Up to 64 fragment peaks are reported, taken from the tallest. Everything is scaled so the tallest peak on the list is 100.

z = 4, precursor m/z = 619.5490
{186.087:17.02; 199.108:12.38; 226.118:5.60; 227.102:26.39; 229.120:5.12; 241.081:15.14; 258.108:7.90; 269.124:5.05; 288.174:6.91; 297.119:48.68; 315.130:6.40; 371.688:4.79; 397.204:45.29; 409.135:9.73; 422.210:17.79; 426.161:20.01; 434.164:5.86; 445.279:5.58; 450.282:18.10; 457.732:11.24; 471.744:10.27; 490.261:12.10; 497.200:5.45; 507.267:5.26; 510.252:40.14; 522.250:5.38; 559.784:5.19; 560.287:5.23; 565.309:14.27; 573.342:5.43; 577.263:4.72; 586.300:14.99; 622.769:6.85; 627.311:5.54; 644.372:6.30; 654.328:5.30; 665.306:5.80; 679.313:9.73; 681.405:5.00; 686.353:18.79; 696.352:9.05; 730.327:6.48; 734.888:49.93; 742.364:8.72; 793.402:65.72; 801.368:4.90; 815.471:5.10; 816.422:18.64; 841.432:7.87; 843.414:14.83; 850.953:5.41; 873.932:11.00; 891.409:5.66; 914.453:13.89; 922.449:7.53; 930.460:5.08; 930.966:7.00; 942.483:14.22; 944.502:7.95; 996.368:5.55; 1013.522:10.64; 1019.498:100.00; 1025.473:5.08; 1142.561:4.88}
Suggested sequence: EGQEATC[Carbamidomethyl]SRPQIVPEPMDFRK
Match confidence: 0.99
Next best: none found
Chemical formula: C104H167N31O35S2
Identified fragments:
- GQ internal, 186.09
- PE-CO internal, 199.11
- PQ internal, 226.12
- PE internal, 227.10
- QE internal, 258.11
- b3-H2O, 297.12
- b3, 315.13
- y6++, 397.20
- b4-H2O, 426.16
- y3, 450.28
- b5-H2O, 497.20
- y8++, 510.25
- y9++, 559.78
- y9++ 13C, 560.29
- y4, 565.31
- b11++, 622.77
- y16+++, 654.33
- b12++, 679.31
- y5, 696.35
- y6, 793.40
- y7, 922.45
- y15++, 930.46
- y15++ 13C, 930.97
- y8, 1019.50

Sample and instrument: Sample source (organism): Homo sapiens. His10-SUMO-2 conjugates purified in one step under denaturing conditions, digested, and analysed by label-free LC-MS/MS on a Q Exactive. Sample conditions: strain: U2OS; treatment: hydroxyurea; time: 2 h; extract: His10-SUMO-2 conjugate purification (denaturing). The protein sample was treated with trypsin for digestion. These are HCD spectra.